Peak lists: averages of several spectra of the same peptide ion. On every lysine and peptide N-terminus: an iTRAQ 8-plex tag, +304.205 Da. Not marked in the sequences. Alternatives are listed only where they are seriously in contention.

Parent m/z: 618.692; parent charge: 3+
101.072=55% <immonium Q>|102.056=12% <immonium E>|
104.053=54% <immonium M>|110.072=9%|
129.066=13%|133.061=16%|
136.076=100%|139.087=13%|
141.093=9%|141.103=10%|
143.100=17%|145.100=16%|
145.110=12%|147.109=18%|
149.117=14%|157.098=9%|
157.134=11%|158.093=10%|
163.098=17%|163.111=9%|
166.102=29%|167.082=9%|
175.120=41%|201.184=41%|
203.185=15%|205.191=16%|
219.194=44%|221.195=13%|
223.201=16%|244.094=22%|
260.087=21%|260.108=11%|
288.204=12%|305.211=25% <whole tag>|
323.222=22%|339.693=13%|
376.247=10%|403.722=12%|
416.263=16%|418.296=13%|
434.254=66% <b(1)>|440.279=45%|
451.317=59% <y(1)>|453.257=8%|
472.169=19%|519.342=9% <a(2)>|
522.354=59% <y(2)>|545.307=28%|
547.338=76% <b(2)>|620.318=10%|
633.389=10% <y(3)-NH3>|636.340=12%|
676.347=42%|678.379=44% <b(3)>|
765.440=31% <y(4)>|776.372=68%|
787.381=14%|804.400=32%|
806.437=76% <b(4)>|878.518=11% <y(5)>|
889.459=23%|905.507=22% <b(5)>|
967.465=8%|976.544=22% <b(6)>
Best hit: EIMQVALN(+0.98)QAK
Match probability: 0.99
Modifications: deamidation on N8 | Formula: C67[13C]14H140N20[15N]2O24S | Calculated monoisotopic mass: 1853.0542 Da | Matched intensity: 39% | Bond coverage: 9 of 10

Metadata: Species: Escherichia coli. Precursor fragmentation: HCD.